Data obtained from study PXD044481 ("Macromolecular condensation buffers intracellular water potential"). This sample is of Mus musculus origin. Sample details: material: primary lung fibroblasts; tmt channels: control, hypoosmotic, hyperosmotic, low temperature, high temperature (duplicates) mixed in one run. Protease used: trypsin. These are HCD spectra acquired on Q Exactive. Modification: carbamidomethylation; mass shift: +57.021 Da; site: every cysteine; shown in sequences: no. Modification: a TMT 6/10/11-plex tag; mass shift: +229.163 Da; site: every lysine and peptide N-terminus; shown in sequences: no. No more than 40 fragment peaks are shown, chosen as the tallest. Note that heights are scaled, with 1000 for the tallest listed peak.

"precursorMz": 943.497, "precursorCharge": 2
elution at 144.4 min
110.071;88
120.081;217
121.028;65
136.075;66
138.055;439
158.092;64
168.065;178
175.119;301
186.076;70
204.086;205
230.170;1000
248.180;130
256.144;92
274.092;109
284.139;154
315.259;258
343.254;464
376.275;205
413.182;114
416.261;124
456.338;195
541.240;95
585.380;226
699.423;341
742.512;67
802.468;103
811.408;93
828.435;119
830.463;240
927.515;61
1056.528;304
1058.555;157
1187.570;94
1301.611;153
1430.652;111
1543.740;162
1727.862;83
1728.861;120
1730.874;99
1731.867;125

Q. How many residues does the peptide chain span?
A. Number of residues: 13.

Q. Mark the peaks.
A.
m/z 175.119: y1 +R
m/z 416.261: y3 +QI
m/z 828.435: y6 +PWE
m/z 1056.528: y8 +PM
m/z 1187.570: y9 +M
m/z 1301.611: y10 +N
m/z 1430.652: y11 +E
m/z 1543.740: y12 +L
m/z 343.254: b1 +L
m/z 456.338: b2 +L
m/z 585.380: b3 +E
m/z 699.423: b4 +N
m/z 830.463: b5 +M
m/z 927.515: b6 +P
m/z 1058.555: b7 +M
m/z 158.092: y1-NH3
m/z 811.408: y6-NH3
m/z 315.259: a1
m/z 802.468: a5
m/z 256.144: internal PW-CO
m/z 284.139: internal PW
m/z 413.182: internal PWE
m/z 541.240: internal PWEQ
m/z 230.170: cleaved tag

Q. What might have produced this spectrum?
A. {"LLENMPMPWEQIR": "99%"}

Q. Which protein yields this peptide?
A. Pre-mRNA-processing-splicing factor 8 (Prpf8, Q99PV0), residues 102 to 114.

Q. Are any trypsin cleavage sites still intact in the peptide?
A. No, none.

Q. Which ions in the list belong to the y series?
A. y1, y3, y6, y8, y9, y10, y11 and y12.